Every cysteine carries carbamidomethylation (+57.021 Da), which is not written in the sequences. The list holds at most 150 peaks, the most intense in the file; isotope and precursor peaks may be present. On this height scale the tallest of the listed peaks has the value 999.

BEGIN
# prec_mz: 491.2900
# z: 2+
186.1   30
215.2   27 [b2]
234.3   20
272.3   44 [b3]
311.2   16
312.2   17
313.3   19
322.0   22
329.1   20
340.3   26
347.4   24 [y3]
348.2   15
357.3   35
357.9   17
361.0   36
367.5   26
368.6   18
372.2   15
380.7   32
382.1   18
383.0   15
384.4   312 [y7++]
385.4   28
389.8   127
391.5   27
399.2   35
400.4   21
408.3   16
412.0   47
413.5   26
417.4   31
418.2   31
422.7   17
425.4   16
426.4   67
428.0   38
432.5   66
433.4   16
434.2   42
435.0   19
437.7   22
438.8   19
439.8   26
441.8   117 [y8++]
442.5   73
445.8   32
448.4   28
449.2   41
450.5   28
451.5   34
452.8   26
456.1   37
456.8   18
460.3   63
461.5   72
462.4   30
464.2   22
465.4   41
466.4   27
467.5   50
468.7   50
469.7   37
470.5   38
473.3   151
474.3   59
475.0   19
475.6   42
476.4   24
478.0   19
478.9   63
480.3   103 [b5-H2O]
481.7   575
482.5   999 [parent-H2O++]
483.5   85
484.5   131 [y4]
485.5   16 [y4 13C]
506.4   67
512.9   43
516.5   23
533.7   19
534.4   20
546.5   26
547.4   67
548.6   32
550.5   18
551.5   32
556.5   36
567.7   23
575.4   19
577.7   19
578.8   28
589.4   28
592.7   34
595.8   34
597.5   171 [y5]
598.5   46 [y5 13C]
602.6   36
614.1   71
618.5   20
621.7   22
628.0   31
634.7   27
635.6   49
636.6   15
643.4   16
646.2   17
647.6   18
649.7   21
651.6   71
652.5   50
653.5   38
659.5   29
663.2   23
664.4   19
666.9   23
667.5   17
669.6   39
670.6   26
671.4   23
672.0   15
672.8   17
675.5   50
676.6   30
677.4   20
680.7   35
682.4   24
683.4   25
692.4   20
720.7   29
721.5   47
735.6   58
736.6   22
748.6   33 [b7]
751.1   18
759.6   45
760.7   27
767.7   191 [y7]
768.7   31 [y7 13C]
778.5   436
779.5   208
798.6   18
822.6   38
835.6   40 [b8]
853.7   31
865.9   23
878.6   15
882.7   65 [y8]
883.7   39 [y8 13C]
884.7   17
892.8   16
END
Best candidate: VDGLLHISK
Assignment confidence: 99%
Modified residues: none; Calculated mass: 980.5655 Da; Precursor error: -0.0 ppm; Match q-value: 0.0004; Neutral mass: 980.565 Da

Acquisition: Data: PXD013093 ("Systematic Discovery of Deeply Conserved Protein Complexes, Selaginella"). The sample originates from Selaginella moellendorffii. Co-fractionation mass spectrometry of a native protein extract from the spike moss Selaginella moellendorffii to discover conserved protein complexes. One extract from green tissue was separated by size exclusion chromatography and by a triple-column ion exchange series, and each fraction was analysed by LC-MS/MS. Conditions of this sample: run type: fraction series; material: green tissue; extract: native protein extract, size exclusion chromatography; fraction: SEC fraction 30. The digest was prepared with trypsin. Measurements were performed with Orbitrap Fusion Lumos as the instrument. Fragment m/z values are accurate only to about 0.5.